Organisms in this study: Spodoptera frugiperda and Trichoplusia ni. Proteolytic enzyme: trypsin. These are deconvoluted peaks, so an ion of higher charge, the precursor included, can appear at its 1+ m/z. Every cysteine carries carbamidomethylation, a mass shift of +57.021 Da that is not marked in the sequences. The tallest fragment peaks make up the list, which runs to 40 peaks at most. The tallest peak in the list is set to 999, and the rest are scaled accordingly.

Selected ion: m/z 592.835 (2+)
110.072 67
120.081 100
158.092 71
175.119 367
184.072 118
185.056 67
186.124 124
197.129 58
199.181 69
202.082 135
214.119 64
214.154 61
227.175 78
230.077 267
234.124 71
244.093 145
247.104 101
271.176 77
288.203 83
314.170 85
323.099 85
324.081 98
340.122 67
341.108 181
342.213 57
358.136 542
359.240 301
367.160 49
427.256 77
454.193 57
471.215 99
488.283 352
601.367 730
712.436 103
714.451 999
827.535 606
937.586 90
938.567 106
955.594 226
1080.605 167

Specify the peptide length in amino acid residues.
Length: 10 residues.

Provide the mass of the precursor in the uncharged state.
1183.655 Da, found by subtracting 1.00728 from the m/z and multiplying the difference by 2.

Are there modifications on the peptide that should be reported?
None.

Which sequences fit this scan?
#1 NDQLLLEAIR 0.99

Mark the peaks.
m/z 158.092: y1-NH3
m/z 175.119: y1
m/z 199.181: int. LL-CO
m/z 202.082: a2
m/z 227.175: int. LL
m/z 230.077: b2
m/z 244.093: int. DQ
m/z 271.176: y2-NH3
m/z 288.203: y2
m/z 314.170: int. LEA
m/z 340.122: b3-H2O
m/z 341.108: b3-NH3
m/z 342.213: y3-NH3
m/z 358.136: b3
m/z 359.240: y3
m/z 427.256: int. LLEA
m/z 454.193: b4-NH3
m/z 471.215: b4
m/z 488.283: y4
m/z 601.367: y5
m/z 714.451: y6
m/z 827.535: y7
m/z 937.586: y8-H2O
m/z 938.567: y8-NH3
m/z 955.594: y8

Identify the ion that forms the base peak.
The ion y6 gives the peak at m/z 714.451; it corresponds to the last 6 residues (LLEAIR), charge 1+.